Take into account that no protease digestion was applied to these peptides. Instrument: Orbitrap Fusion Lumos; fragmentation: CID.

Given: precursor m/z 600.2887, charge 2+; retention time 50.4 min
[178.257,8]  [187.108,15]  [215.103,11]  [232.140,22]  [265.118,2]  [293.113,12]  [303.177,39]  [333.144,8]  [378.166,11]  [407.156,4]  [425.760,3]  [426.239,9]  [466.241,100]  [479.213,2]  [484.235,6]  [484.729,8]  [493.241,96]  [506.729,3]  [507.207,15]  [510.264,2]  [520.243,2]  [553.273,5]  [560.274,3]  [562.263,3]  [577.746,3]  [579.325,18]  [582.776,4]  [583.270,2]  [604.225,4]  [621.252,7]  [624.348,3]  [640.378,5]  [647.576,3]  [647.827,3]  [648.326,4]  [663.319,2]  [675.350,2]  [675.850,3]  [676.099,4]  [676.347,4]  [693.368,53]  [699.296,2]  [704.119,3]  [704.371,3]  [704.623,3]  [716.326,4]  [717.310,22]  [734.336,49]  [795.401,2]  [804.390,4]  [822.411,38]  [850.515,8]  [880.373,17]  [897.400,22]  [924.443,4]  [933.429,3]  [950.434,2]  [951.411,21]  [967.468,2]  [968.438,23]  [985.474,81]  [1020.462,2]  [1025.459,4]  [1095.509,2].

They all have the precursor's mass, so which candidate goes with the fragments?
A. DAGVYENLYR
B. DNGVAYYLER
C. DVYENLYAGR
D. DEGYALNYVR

(C)

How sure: 99%
Annotated peaks:
ion	m/z
y2	232.140
y3	303.177
y4	466.241
y5	579.325
y6	693.368
y7	822.411
y8	985.474
y8++	493.241
b2	215.103
b3	378.166
b4	507.207
b5	621.252
b6	734.336
b7	897.400
b8	968.438
b9	1025.459
y6-NH3	676.347
y8-H2O	967.468
y8-H2O++	484.235
y8-NH3++	484.729
b5-NH3	604.225
b6-H2O	716.326
b6-NH3	717.310
b7-NH3	880.373
b8-H2O	950.434
b8-NH3	951.411
a2	187.108
a4	479.213
internal YE-CO	265.118
internal YE	293.113
internal YEN	407.156
internal YENL	520.243